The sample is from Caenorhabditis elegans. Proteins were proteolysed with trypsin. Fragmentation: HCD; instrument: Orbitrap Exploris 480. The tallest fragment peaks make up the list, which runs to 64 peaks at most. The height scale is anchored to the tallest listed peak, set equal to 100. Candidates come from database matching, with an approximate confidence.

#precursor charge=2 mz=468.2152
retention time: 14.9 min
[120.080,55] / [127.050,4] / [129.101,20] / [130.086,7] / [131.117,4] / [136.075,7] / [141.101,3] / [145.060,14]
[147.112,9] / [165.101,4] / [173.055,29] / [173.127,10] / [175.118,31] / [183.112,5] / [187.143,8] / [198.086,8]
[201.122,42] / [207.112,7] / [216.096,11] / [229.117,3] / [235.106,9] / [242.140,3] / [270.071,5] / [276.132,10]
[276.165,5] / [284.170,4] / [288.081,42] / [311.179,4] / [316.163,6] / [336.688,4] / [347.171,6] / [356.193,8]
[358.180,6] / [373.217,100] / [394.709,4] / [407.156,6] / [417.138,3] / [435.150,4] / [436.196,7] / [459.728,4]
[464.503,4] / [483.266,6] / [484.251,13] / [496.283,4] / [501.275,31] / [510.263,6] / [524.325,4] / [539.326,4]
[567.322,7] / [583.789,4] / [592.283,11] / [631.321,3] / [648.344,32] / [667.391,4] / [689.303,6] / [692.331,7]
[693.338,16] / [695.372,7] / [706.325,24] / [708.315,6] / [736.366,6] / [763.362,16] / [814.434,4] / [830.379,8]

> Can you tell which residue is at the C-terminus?
Arginine [R].

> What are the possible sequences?
N[Deamidated]GDFQPTR
Confidence: 98%

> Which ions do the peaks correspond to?
F immonium at 120.080 | a2 at 145.060 | b2 at 173.055 | y1 at 175.118 | b3-H2O at 270.071 | int(FQ) at 276.132 | y2 at 276.165 | b3 at 288.081 | y5-NH3^2 at 316.163 | y3-NH3 at 356.193 | y3 at 373.217 | a4 at 407.156 | b4-H2O at 417.138 | b4 at 435.150 | y4-H2O at 483.266 | y4-NH3 at 484.251 | y4 at 501.275 | y5-NH3 at 631.321 | y5 at 648.344 | y6 at 763.362

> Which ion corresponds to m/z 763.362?
Ion: y6. m/z: 763.362. Corresponds to the last 6 residues (DFQPTR), charge 1+.

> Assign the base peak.
The ion y3 accounts for m/z 373.217: the last 3 residues (PTR), charge 1+.

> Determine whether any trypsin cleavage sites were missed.
The peptide contains none.